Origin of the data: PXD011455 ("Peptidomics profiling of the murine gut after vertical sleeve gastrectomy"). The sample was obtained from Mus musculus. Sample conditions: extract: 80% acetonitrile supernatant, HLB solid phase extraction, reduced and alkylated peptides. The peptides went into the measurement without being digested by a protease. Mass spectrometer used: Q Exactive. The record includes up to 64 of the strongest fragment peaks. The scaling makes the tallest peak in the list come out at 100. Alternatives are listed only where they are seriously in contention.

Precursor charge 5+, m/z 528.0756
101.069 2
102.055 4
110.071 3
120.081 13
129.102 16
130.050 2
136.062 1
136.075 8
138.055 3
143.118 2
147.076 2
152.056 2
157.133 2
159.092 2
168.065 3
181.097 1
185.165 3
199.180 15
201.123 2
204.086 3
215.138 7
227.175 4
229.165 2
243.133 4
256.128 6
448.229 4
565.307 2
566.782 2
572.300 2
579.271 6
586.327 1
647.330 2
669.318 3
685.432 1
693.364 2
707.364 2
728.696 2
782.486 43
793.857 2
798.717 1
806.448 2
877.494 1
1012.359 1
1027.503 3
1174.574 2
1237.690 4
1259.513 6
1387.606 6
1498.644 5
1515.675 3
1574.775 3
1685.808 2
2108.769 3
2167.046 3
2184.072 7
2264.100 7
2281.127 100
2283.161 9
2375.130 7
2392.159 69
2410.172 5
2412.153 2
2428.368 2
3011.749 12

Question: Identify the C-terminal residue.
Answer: Arginine (R)

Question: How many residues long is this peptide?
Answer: A total of 21 residues.

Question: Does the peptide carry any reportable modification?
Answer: Yes: carbamidomethylation on C15 and carbamidomethylation on C20.

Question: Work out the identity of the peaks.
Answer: imm(Q) (101.07) | imm(E) (102.06) | imm(Y) (136.08) | a2 (199.18) | int. SL (201.12) | int. IE-CO (215.14) | b2 (227.18) | int. IE (243.13) | y3 (448.23) | y4 (579.27) | y5 (707.36) | y17³⁺ (728.70) | y12²⁺ (793.86) | y9 (1259.51) | y10 (1387.61) | y11-NH3 (1498.64) | y11 (1515.68) | y17-NH3 (2167.05) | y17 (2184.07) | y18-NH3 (2264.10) | y18 (2281.13) | y19-H2O (2392.16) | y19 (2410.17)

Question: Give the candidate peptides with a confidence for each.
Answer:
1) IIEPSLRQLAQKYNC(cam)DKMIC(cam)R (0.99)

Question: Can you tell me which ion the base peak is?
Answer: The ion y18 gives the peak at m/z 2281.127; it corresponds to the last 18 residues (PSLRQLAQKYNCDKMICR), charge 1+.